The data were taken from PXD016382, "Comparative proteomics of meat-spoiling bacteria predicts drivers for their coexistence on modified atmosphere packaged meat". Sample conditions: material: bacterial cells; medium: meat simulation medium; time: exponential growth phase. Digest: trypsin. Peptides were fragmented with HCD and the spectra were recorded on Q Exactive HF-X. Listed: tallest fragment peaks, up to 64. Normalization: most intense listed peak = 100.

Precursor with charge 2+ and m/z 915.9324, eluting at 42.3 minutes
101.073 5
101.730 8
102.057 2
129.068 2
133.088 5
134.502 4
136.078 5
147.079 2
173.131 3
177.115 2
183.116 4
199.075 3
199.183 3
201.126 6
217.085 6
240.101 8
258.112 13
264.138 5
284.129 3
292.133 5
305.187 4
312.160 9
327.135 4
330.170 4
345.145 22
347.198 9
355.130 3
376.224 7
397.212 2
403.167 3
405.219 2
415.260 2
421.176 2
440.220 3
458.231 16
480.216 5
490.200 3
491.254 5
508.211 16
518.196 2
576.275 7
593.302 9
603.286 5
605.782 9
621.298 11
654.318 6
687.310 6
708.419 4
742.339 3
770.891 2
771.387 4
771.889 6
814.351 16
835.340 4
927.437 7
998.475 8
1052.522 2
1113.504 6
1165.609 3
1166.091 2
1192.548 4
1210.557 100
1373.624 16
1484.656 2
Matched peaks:
305.187: y3
376.224: y4
491.254: y5
654.318: y6
814.351: y7
927.437: y8
998.475: y9
1113.504: y10
1210.557: y11
605.782: y11++
1373.624: y12
687.310: y12++
201.126: b2
330.170: b3
458.231: b4
621.298: b5
1192.548: y11-H2O
1484.656: y13-NH3
742.339: y13-H2O++
183.116: b2-H2O
312.160: b3-H2O
440.220: b4-H2O
603.286: b5-H2O
173.131: a2
593.302: a5
129.068: internal-AG
199.075: internal-SE-H2O
217.085: internal-SE
240.101: internal-EQ-H2O
258.112: internal-EQ
264.138: internal-QY-CO
284.129: internal-PDA
292.133: internal-QY
327.135: internal-SEQ-H2O
345.145: internal-SEQ
397.212: internal-PDAI
403.167: internal-EQY-H2O
421.176: internal-EQY
508.211: internal-SEQY
101.073: Q immonium
102.057: E immonium
136.078: Y immonium
Best match: ISEQYPDAIC(+57.02)YDAGTK
Match probability: 0.99
Other contenders: none found
Modified residues: carbamidomethylation on C10 | Share of listed intensity explained: 81% | From protein: D-alanine--D-alanyl carrier protein ligase (dltA, A0A7Z8G4I0) | Position in protein: 12-27 | Taxon: Carnobacterium divergens | Precursor neutral mass: 1829.850 Da